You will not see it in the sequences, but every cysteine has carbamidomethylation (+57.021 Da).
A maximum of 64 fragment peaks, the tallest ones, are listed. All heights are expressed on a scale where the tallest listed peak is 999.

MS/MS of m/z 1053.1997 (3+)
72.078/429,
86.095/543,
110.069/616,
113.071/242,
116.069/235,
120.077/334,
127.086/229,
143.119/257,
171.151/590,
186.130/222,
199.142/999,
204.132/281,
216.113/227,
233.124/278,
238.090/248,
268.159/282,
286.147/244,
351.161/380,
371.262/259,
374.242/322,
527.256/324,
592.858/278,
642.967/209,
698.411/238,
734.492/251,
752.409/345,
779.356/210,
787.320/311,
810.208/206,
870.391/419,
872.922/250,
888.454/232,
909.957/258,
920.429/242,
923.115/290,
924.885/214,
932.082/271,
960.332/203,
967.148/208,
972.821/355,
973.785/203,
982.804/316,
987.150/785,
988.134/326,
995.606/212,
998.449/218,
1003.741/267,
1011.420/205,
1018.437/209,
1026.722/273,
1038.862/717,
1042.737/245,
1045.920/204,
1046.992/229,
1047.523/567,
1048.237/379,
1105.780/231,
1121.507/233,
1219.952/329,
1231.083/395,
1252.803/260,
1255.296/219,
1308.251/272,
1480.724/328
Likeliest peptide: VVSLADIFEHVEGEEFGDFIELHK[+43.0058]AVGK (less likely); else VVSLADIFEHVEGEEFGDFIELHKAVGK[+43.0058] (less likely)
Localization is not certain.
Measured neutral mass: 3156.577 Da
Fragment annotation (best match):
  199.142 b2+
  987.150 y26+++
  110.069 immonium H
  171.151 a2+
  1047.523 prec-NH3+++
  86.095 immonium L/I
  72.078 immonium V
  752.409 y13++
  374.242 y4+
  204.132 y2+
  909.957 y16++
  872.922 y15-NH3++
  698.411 b7+

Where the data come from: Taxon: Haloferax mediterranei ATCC 33500. Conditions of this sample: strain: R-4 (ATCC 33500); material: membrane fraction (detergent micelles); genotype: wild type; treatment: anaerobic with 50 mM nitrate (denitrifying); time: 6 days anaerobic incubation; medium: 20% salt water with 0.5% yeast extract; extract: Triton X-100 solubilised membrane proteins; method: reversed-phase peptide LC, positive ESI QTOF, Auto MS/MS. Proteins were cut into peptides with trypsin. The spectra were recorded with CID fragmentation.